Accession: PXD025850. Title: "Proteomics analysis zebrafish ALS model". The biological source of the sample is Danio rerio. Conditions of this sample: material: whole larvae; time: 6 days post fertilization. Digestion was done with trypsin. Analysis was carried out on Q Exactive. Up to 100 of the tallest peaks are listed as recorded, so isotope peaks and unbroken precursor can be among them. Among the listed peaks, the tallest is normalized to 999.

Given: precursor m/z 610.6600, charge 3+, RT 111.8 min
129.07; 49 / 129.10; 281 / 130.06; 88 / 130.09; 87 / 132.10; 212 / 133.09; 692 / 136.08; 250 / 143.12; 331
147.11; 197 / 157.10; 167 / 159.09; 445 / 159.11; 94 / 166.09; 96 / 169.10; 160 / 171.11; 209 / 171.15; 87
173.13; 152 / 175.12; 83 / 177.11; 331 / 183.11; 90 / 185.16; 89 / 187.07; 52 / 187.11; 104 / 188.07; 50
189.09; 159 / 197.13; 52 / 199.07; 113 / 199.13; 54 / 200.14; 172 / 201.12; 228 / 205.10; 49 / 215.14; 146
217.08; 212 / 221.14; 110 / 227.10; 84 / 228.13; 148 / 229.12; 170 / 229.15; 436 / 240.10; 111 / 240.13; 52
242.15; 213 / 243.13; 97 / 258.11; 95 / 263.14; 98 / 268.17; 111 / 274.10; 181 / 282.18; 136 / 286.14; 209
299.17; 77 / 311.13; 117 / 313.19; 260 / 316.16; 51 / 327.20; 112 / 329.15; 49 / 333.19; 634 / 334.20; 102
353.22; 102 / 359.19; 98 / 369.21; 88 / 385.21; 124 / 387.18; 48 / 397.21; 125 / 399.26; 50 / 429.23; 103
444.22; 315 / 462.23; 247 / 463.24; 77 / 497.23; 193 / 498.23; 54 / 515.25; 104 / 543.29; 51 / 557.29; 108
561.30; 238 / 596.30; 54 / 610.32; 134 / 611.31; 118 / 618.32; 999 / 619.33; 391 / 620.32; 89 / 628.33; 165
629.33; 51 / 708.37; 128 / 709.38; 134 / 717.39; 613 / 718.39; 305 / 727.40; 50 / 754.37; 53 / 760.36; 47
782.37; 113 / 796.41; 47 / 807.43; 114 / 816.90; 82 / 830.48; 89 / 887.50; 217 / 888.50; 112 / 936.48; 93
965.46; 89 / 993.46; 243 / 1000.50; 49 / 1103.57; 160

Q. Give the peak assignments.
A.
147.11,y1
333.19,y2
462.23,y3
561.30,y4
618.32,y5
717.39,y6
830.48,y7
887.50,y8
1103.57,y10
201.12,b2
429.23,b4
557.29,b5
628.33,b6
727.40,b7
1000.50,b10
129.10,y1-H2O
130.09,y1-NH3
316.16,y2-NH3
444.22,y3-H2O
543.29,y4-H2O
183.11,b2-H2O
282.18,b3-H2O
709.38,b7-H2O
796.41,b8-H2O
173.13,a2
274.10,int. SEG
286.14,int. GVE
299.17,int. QAV
311.13,int. EQA-H2O
327.20,int. GIVG
329.15,int. EQA
385.21,int. VGVE
387.18,int. AVSE
159.09,imm(W)
334.20,y2 isotope
463.24,y3 isotope
619.33,y5 isotope
620.32,y5 2nd isotope
629.33,b6 isotope
718.39,y6 isotope
888.50,y8 isotope

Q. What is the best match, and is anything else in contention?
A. LSVEQAVSEGIVGVEWK (confidence 0.99)